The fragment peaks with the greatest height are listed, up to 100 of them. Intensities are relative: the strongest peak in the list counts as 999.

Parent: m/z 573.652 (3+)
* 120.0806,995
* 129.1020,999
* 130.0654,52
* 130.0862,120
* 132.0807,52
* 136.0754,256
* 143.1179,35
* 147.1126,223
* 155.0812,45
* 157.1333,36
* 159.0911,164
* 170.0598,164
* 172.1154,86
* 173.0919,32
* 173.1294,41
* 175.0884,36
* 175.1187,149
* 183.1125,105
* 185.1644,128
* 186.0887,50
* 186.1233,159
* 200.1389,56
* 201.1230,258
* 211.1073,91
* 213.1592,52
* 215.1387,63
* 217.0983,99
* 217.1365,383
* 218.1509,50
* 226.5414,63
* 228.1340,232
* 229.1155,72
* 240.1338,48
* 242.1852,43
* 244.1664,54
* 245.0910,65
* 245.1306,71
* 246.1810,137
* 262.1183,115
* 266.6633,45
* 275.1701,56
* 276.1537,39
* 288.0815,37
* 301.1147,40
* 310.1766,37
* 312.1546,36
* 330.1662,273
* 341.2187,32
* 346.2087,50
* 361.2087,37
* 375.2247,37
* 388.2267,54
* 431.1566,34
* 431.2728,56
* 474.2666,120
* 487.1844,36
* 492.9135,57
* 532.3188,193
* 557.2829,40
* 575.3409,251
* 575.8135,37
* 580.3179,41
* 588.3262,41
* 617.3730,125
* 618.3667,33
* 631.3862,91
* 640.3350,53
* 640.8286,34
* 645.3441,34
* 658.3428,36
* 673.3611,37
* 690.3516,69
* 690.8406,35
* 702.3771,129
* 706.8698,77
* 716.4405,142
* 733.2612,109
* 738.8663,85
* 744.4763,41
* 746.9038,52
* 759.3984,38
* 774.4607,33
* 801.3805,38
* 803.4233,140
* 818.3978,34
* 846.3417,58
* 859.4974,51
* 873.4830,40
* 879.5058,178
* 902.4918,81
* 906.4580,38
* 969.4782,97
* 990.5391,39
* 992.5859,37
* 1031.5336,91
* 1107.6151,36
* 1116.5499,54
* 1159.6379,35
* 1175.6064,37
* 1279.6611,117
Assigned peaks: 175.1187 y1, 617.3730 y5, 716.4405 y6, 879.5058 y7, 992.5859 y8, 1107.6151 y9, 1279.6611 y11, 640.3350 y11++, 228.1340 b2, 341.2187 b3, 211.1073 b2-NH3, 200.1389 a2, 136.0754 immonium Y
Best candidate: VQIVGDDLYVTNVKR
Match probability: 0.99
Modifications: none; Elemental formula: C76H127N21O24; Explained intensity: 15%; Bond coverage: 9 of 14; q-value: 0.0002; Stretches of unproven order: V1-Q2, G5-D6, T11-K14
Likely co-fragmented peptide: MIPGM(ox)GGAMDLVTGAKR (3+), giving 245.1306 b2, 431.2728 y4, 532.3188 y5, 631.3862 y6, 744.4763 y7, 859.4974 y8, 990.5391 y9

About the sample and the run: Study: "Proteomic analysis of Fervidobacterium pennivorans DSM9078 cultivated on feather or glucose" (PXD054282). Biological source: Fervidobacterium pennivorans DSM 9078. Recorded for this sample: strain: DSM 9078; genome: CP003260. The proteins underwent trypsin digestion. The instrument was Orbitrap Exploris 480.